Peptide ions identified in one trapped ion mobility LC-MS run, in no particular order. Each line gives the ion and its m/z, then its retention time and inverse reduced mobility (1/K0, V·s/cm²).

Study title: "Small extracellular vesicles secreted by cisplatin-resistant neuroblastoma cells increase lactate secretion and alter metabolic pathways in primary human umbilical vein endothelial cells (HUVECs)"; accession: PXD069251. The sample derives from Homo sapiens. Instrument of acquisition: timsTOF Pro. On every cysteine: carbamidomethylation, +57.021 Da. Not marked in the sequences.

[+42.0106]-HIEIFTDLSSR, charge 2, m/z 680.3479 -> 1/K0 0.971, RT 41.0 min
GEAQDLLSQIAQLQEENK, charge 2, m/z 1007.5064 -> 1/K0 1.166, RT 47.6 min
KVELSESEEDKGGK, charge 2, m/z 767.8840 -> 1/K0 0.973, RT 9.2 min
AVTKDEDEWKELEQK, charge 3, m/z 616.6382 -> 1/K0 0.871, RT 19.6 min
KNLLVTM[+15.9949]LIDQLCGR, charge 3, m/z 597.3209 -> 1/K0 0.823, RT 47.6 min
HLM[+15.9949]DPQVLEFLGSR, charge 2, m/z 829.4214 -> 1/K0 1.070, RT 38.5 min
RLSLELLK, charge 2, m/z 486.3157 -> 1/K0 0.884, RT 28.8 min
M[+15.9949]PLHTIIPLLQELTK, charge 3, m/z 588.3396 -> 1/K0 0.808, RT 50.1 min
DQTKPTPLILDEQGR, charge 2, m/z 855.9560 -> 1/K0 1.075, RT 25.2 min
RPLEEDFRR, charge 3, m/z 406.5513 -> 1/K0 0.742, RT 11.6 min
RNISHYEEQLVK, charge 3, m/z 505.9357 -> 1/K0 0.820, RT 14.4 min
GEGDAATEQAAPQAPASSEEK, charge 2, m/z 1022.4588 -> 1/K0 1.130, RT 13.9 min
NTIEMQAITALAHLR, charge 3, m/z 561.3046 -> 1/K0 0.866, RT 46.3 min
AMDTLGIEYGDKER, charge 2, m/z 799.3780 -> 1/K0 1.118, RT 23.8 min
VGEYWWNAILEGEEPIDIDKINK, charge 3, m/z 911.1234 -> 1/K0 1.010, RT 55.4 min
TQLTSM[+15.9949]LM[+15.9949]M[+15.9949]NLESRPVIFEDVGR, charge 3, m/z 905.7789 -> 1/K0 0.983, RT 43.1 min
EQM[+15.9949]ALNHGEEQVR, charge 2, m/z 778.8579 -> 1/K0 1.009, RT 10.1 min
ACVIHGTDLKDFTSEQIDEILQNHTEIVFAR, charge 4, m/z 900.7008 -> 1/K0 1.092, RT 49.5 min
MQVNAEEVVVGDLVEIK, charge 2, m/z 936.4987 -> 1/K0 1.148, RT 48.9 min
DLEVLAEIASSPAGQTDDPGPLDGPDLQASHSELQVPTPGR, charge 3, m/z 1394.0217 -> 1/K0 1.159, RT 50.8 min
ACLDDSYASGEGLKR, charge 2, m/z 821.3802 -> 1/K0 1.056, RT 18.2 min
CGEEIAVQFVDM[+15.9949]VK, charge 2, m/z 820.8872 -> 1/K0 1.079, RT 40.1 min
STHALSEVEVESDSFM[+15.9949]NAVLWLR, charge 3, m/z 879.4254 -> 1/K0 0.988, RT 49.8 min
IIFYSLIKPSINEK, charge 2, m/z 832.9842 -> 1/K0 1.136, RT 39.4 min
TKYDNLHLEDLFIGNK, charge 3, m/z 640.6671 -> 1/K0 0.883, RT 37.5 min
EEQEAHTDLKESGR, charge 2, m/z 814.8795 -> 1/K0 1.070, RT 9.0 min
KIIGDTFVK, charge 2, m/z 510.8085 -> 1/K0 0.851, RT 19.2 min
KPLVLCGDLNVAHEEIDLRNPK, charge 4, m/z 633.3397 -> 1/K0 0.889, RT 31.6 min